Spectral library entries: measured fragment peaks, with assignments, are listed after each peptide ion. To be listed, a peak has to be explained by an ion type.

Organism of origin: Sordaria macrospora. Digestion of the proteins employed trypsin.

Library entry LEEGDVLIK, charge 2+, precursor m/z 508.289
72.0801  4 "imm. V"; 84.0449  2 "imm. E-H2O"; 84.0812  4 "imm. K-NH3"; 86.0969  100 "imm. L/I"; 88.0398  1 "imm. D"; 102.0555  7 "imm. E";
129.1025  6 "y1-H2O"; 130.0870  4 "y1-NH3"; 147.1132  13 "y1"; 213.1596  2 "int VL"; 215.1395  72 "a2"; 241.0820  2 "int EE-H2O";
243.1342  30 "b2"; 259.0930  2 "int EE"; 260.1972  10 "y2"; 272.1248  4 "int GDV"; 284.0891  1 "int EGD-H2O"; 302.0997  4 "int EGD";
373.2812  11 "y3"; 385.2095  6 "int GDVL"; 401.1691  5 "int EGDV"; 431.1416  1 "int EEGD"; 472.3519  10 "y4"; 625.2799  1 "b6-H2O";
643.2966  3 "b6"; 644.3964  17 "y6"; 755.4340  8 "y7-H2O"; 773.4398  40 "y7"; 884.4688  5 "y8-H2O"; 902.4865  15 "y8"
Match confidence: secure, 99%

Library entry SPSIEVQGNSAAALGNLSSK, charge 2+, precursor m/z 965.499
147.1125  5 "y1"; 157.0970  13 "a2"; 173.1288  9 "int SI-CO"; 185.0919  25 "b2"; 201.1232  8 "int SI"; 234.1441  11 "y2";
243.1342  5 "int IE"; 254.1133  42 "b3-H2O"; 272.1232  27 "b3"; 280.1654  8 "int PSI-H2O"; 298.1758  6 "int PSI"; 321.1758  32 "y3";
330.1655  11 "int SIE"; 357.2145  15 "a4"; 367.1976  31 "b4-H2O"; 385.2081  16 "b4"; 427.2199  18 "int PSIE"; 434.2625  14 "y4";
486.2533  10 "a5"; 496.2403  21 "b5-H2O"; 514.2504  61 "b5"; 526.2864  8 "int PSIEV"; 548.2988  11 "y5"; 585.3242  18 "a6";
595.3066  20 "y13(2+)"; 605.3235  72 "y6"; 613.3175  36 "b6"; 718.4078  47 "y7"; 723.3688  6 "b7-H2O"; 741.3773  14 "b7";
789.4451  36 "y8"; 860.4830  34 "y9"; 931.5164  25 "y10"; 1018.5574  28 "y11"; 1132.5885  22 "y12"; 1172.5908  8 "y13-NH3";
1189.6173  100 "y13"; 1317.6752  49 "y14"; 1399.7126  6 "y15-NH3"; 1527.7604  4 "y16-H2O"; 1528.7634  7 "y16-NH3"
Match confidence: secure, 99%

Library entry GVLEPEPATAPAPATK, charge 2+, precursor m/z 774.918
129.1025  10 "a2"; 141.1025  2 "int PA-CO"; 147.1129  2 "y1"; 157.0974  15 "b2"; 169.0971  4 "int PA"; 199.1080  10 "int EP-CO";
209.0911  1 "int EP-H2O"; 215.1390  5 "int LE-CO"; 227.1028  25 "int EP"; 243.1338  27 "int LE"; 248.1606  3 "y2"; 252.1348  2 "int PAT-H2O";
252.1691  2 "b3-H2O"; 270.1467  4 "int PAT"; 270.1809  41 "b3"; 337.1885  2 "int APAP"; 341.1815  4 "int PATA"; 371.2295  9 "a4";
395.1951  3 "int PEPA"; 399.2239  10 "b4"; 416.2498  22 "y4"; 438.2345  2 "int PATAP"; 453.7555  6 "y10-H2O(2+)"; 462.7608  21 "y10(2+)";
509.2715  3 "int PATAPA"; 566.3357  2 "y6-H2O"; 566.8041  2 "y12-H2O(2+)"; 567.2731  4 "int PEPATA"; 575.8088  8 "y12(2+)"; 584.3405  51 "y6";
625.3234  3 "b6"; 655.3785  15 "y7"; 756.4225  18 "y8"; 827.4621  4 "y9"; 906.5131  3 "y10-H2O"; 924.5142  88 "y10";
1035.5470  2 "y11-H2O"; 1053.5594  6 "y11"; 1132.6082  5 "y12-H2O"; 1150.6118  100 "y12"; 1261.6345  4 "y13-H2O"; 1279.6493  6 "y13"
Match confidence: secure, 99%

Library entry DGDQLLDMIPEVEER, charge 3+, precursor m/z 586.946
175.1191  8 "y1"; 199.1081  9 "int PE-CO"; 211.1445  2 "int IP"; 227.1034  7 "int PE"; 304.1608  10 "y2"; 342.2032  3 "int LLD";
379.6884  12 "y6(2+)"; 529.2277  4 "b5"; 532.2729  22 "y4"; 661.3132  16 "y5"; 757.3369  5 "b7"; 758.3673  100 "y6";
888.3729  6 "b8"
Match confidence: secure, 99%